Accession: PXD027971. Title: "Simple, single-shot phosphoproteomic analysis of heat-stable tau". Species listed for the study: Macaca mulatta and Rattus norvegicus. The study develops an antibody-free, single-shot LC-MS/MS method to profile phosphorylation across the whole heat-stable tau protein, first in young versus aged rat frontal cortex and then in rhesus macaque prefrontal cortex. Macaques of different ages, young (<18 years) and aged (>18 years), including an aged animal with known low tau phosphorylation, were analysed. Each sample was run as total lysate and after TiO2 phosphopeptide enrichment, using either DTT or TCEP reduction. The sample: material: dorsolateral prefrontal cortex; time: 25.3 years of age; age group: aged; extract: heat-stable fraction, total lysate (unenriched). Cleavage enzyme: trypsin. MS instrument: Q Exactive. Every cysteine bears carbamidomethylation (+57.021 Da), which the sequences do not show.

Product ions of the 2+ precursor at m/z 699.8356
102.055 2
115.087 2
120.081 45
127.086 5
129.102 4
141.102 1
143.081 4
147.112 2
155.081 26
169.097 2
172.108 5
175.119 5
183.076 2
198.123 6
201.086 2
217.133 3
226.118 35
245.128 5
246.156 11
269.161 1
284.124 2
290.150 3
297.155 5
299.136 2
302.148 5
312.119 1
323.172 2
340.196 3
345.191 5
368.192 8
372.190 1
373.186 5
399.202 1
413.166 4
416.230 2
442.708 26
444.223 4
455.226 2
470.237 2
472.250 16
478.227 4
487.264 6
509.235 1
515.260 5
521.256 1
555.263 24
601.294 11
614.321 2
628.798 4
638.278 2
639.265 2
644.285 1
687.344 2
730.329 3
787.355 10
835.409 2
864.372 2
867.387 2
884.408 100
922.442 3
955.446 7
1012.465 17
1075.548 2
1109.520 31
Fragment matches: {"y1": 175.119, "y2": 246.156, "y4": 472.250, "y5": 601.294, "y6": 730.329, "y7": 787.355, "y8": 884.408, "y8²⁺": 442.708, "y9": 955.446, "y9²⁺": 478.227, "y10": 1012.465, "y11": 1109.520, "y11²⁺": 555.263, "y12²⁺": 628.798, "b2": 143.081, "b3": 290.150, "b5": 444.223, "b6": 515.260, "y4-NH3": 455.226, "y8-NH3": 867.387, "a2": 115.087, "a5": 416.230, "a6": 487.264, "internal PG-CO": 127.086, "internal AP-CO": 141.102, "internal PG": 155.081, "internal AP": 169.097, "internal EA-H2O": 183.076, "internal EA": 201.086, "internal FP-CO": 217.133, "internal PGA": 226.118, "internal FP": 245.128, "internal PGE": 284.124, "internal FPG": 302.148, "internal PGAP": 323.172, "internal AFPG": 373.186, "internal PGEE": 413.166, "internal PGAPGE": 509.235, "internal PGEEPE": 639.265, "immonium E": 102.055, "immonium F": 120.081}
Top candidate: AAFPGAPGEEPEAR (0.99)
Mods: none
Calculated mass: 1397.6575 Da
Intensity explained: 87%
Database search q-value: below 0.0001